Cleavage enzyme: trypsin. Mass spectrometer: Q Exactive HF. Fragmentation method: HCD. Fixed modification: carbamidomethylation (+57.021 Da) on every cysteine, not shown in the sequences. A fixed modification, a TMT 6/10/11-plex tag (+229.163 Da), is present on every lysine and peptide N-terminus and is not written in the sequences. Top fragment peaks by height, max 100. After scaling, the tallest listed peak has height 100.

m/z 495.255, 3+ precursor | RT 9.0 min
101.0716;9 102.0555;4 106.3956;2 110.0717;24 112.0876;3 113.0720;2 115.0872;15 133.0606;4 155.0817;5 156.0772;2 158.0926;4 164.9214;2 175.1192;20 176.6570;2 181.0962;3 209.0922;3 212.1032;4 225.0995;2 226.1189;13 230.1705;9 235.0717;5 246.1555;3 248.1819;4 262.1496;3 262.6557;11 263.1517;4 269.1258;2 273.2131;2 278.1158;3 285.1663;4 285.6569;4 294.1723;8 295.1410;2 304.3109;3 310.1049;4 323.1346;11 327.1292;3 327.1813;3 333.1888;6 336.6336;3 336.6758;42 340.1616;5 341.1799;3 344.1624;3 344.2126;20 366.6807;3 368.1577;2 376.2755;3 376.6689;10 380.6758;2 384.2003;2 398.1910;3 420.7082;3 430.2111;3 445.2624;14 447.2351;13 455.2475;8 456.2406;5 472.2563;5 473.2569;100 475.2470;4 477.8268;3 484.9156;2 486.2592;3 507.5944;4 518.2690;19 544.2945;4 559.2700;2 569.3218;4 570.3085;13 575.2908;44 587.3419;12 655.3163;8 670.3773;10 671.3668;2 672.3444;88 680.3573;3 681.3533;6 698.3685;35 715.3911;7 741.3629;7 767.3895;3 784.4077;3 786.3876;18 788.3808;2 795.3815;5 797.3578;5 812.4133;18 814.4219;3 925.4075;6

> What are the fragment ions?
175.1192 → y1
246.1555 → y2
333.1888 → y3
447.2351 → y4
518.2690 → y5
575.2908 → y6
672.3444 → y7
336.6758 → y7 2+
786.3876 → y8
344.2126 → b1
473.2569 → b2
570.3085 → b3
698.3685 → b4
812.4133 → b5
158.0926 → y1-NH3
655.3163 → y7-NH3
455.2475 → b2-H2O
680.3573 → b4-H2O
795.3815 → b5-NH3
445.2624 → a2
670.3773 → a4
155.0817 → internal PG
212.1032 → internal NP
226.1189 → internal PQ
269.1258 → internal NPG
340.1616 → internal PQN
101.0716 → imm. Q
102.0555 → imm. E
112.0876 → imm. R-NH3
230.1705 → intact tag

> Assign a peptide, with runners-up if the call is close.
  NEPQNPGANSAR [99%]